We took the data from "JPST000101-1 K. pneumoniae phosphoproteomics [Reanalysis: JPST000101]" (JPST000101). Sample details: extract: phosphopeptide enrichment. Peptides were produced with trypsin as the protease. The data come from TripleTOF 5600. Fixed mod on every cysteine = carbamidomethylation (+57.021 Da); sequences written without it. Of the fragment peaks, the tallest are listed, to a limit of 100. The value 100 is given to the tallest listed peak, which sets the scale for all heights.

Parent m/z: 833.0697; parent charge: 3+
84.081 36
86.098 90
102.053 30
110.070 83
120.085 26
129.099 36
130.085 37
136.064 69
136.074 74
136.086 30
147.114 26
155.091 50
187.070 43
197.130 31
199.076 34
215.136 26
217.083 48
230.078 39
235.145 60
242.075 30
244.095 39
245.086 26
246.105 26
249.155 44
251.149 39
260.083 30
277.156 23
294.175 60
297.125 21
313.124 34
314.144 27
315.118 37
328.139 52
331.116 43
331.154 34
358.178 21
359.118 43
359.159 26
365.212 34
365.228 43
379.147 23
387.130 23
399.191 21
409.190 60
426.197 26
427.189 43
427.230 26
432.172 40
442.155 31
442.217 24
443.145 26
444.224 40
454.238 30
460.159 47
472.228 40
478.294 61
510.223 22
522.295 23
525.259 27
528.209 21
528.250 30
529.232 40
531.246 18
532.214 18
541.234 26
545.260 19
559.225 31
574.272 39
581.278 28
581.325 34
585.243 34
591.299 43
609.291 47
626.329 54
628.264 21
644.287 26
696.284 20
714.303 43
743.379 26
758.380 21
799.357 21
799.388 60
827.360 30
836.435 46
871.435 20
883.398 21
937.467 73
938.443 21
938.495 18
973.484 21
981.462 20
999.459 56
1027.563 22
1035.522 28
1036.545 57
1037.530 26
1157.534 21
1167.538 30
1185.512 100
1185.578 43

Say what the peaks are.
84.08,imm K-NH3
86.10,imm L/I
110.07,imm H
130.09,y1-NH3
136.07,imm Y
147.11,y1
242.08,b3-H2O
260.08,b3
277.16,y2-NH3
294.18,y2
359.12,internal-DNE
359.16,b4
365.21,y3
454.24,b5-H2O
478.29,y4
591.30,b6-H2O
609.29,b6
799.39,b7
937.47,y8
999.46,b9
1036.55,y9
1167.54,b21-NH3(2+)
1185.51,b11

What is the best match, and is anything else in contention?
GSDVLHW[Trp->Kynurenin]AEGELYVTDNEIAFK (85%) or something unlisted (15%)

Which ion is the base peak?
For m/z 1185.512, the assignment is b11: the first 11 residues (GSDVLHWAEGE), charge 1+.

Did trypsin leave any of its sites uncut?
Zero.

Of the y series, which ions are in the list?
y1, y2, y3, y4, y8 and y9.

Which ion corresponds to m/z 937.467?
You are looking at y8 at m/z 937.467, which corresponds to the last 8 residues (TDNEIAFK), charge 1+.